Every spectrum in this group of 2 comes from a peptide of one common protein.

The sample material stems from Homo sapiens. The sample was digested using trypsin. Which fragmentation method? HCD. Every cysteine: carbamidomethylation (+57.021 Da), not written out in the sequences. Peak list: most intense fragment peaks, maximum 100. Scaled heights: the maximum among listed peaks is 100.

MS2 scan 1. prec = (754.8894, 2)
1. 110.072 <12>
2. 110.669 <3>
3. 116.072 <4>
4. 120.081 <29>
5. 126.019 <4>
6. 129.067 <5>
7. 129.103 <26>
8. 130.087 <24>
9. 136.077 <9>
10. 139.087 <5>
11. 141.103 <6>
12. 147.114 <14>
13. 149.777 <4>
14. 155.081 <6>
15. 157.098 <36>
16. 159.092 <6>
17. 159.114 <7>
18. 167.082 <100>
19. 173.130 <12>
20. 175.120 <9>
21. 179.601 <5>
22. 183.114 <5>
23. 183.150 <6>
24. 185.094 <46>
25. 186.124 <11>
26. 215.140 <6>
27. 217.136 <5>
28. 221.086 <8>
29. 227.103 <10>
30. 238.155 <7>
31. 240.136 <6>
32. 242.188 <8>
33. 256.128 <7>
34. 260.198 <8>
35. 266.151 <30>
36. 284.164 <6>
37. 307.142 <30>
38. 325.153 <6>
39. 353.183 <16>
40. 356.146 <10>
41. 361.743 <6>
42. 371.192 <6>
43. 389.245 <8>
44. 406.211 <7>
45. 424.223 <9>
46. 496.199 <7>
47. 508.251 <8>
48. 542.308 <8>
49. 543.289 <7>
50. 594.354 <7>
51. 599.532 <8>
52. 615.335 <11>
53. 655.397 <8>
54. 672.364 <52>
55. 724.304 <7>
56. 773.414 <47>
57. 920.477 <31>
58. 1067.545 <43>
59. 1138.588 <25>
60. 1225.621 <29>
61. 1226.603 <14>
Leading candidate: PSVSAFFTGPEELK
Confidence: 99%
Annotation: {"120.081": "F immonium", "129.103": "y(1)-H2O", "130.087": "y(1)-NH3", "147.114": "y(1)", "155.081": "int GP", "157.098": "a(2)", "167.082": "b(2)-H2O", "185.094": "b(2)", "227.103": "int PE", "242.188": "y(2)-H2O", "260.198": "y(2)", "266.151": "b(3)-H2O", "284.164": "b(3)", "353.183": "b(4)-H2O", "356.146": "int PEE", "371.192": "b(4)", "389.245": "y(3)", "424.223": "b(5)-H2O", "615.335": "y(5)", "672.364": "y(6)", "773.414": "y(7)", "920.477": "y(8)", "1067.545": "y(9)", "1138.588": "y(10)", "1225.621": "y(11)"}

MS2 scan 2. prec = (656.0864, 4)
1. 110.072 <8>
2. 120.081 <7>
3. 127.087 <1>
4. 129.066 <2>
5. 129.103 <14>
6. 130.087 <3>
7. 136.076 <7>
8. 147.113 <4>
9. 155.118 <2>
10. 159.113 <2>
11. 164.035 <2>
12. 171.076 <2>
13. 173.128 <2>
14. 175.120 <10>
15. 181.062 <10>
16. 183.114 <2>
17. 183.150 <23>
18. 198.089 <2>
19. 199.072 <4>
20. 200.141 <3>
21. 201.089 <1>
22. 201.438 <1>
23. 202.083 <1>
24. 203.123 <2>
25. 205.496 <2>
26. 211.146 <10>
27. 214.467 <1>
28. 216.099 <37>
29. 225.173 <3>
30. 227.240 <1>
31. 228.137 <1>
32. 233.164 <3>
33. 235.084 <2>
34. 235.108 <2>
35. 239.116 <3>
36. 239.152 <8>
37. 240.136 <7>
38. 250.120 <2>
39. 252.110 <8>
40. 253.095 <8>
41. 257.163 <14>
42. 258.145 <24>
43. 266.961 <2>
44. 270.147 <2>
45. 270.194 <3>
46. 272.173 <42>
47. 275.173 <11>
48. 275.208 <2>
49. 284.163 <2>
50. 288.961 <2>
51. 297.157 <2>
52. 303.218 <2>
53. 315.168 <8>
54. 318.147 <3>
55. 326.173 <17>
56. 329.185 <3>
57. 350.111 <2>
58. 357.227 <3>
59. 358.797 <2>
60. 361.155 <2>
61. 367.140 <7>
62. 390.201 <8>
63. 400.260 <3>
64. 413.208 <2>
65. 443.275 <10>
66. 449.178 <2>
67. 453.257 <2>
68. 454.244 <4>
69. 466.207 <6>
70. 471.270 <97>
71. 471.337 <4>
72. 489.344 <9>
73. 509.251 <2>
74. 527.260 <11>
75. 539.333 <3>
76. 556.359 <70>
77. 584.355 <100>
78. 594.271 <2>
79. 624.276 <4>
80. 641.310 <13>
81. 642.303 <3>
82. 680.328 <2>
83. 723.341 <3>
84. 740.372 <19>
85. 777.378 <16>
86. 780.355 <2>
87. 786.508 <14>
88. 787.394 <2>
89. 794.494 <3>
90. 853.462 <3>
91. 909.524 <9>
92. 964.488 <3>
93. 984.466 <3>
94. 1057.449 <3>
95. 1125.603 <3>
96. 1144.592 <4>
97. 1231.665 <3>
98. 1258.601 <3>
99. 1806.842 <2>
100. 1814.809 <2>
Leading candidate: RISNIPLDSETHNYQIVNHDQK
Confidence: 99%
Annotation: {"110.072": "H immonium", "127.087": "b(2)-NH3^2+", "129.103": "y(1)-H2O", "130.087": "y(1)-NH3", "136.076": "Y immonium", "147.113": "y(1)", "183.150": "int IP-CO", "200.141": "int NI-CO", "202.083": "int SN", "211.146": "int IP", "228.137": "int NI", "239.116": "int TH", "252.110": "int HN", "253.095": "int HD", "257.163": "y(2)-H2O", "258.145": "y(2)-NH3", "270.194": "b(2)", "275.173": "y(2)", "297.157": "int ISN-H2O", "315.168": "int ISN", "326.173": "int PLD", "357.227": "b(3)", "367.140": "int NHD", "390.201": "y(3)", "413.208": "int PLDS", "443.275": "a(4)", "453.257": "b(4)-H2O", "454.244": "b(4)-NH3", "466.207": "int VNHD", "471.270": "b(4)", "509.251": "y(4)-H2O", "527.260": "y(4)", "556.359": "a(5)", "584.355": "b(5)", "624.276": "y(5)-NH3", "641.310": "y(5)", "723.341": "y(6)-NH3", "740.372": "y(6)", "794.494": "b(7)", "853.462": "y(7)", "909.524": "b(8)", "964.488": "y(8)-NH3", "1125.603": "b(10)", "1144.592": "y(9)"}

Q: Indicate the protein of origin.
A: Kelch repeat and BTB domain-containing protein 7 (KBTBD7, Q8WVZ9).

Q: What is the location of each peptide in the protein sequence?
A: PSVSAFFTGPEELK (28-41), RISNIPLDSETHNYQIVNHDQK (546-567).

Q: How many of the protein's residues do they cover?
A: 36 of 684 amino acid residues (5%).